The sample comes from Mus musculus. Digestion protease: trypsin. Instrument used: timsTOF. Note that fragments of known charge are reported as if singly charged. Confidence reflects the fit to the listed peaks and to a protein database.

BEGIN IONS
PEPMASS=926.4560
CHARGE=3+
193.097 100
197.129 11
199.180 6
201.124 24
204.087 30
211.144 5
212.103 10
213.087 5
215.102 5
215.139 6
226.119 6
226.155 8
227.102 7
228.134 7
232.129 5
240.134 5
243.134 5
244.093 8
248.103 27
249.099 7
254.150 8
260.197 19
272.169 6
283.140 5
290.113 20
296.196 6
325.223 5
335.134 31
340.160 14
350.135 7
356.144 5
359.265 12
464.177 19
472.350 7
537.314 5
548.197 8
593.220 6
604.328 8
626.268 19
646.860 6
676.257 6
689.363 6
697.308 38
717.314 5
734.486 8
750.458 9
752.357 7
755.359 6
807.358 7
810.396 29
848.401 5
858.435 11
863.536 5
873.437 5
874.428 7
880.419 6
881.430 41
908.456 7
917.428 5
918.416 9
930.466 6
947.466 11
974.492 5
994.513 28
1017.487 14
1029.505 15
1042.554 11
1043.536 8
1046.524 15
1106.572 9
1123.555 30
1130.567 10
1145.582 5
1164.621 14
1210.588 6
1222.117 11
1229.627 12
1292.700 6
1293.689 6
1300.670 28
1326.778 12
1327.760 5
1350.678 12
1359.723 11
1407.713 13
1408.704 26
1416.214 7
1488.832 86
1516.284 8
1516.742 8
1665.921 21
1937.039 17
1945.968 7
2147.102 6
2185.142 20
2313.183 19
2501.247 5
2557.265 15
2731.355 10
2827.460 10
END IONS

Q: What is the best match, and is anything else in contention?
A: [Carbamidomethyl]-YNEETFGYEVPVKEEGDYVLVLK
ID confidence: good
Competing matches: nothing close

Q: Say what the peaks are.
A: 193.097 a1; 260.197 y2; 296.196 int(VPV); 325.223 int(PVK); 335.134 b2; 350.135 int(GYE); 359.265 y3; 464.177 b3; 472.350 y4; 593.220 b4; 646.860 y11++; 676.257 b5-H2O; 734.486 y6; 1042.554 y18++; 1164.621 y10; 1222.117 y21++; 1292.700 y11; 1488.832 y13; 1937.039 y17; 2185.142 y19; 2557.265 y22